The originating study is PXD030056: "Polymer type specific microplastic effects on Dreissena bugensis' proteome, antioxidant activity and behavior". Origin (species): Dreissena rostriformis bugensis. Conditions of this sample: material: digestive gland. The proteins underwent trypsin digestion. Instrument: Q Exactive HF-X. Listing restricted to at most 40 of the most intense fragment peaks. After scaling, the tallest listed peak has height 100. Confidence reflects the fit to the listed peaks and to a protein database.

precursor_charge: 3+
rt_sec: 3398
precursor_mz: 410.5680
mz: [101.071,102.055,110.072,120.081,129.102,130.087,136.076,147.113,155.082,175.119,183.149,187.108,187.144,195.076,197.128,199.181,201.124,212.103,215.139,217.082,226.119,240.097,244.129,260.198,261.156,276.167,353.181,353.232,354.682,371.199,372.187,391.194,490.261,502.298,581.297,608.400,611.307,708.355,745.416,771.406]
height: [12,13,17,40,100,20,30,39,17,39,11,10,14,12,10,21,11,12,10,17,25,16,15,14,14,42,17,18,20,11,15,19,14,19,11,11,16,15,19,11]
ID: DKLQAAVIDTR - 80%; else TLQKQLEQNK - 15%
Precursor neutral mass: 1228.682 Da
Assigned peaks (top candidate):
ion	m/z
y2	276.167
y1	175.119
b2-H2O	226.119
y7	745.416
y3	391.194
b2	244.129
imm(Q)	101.071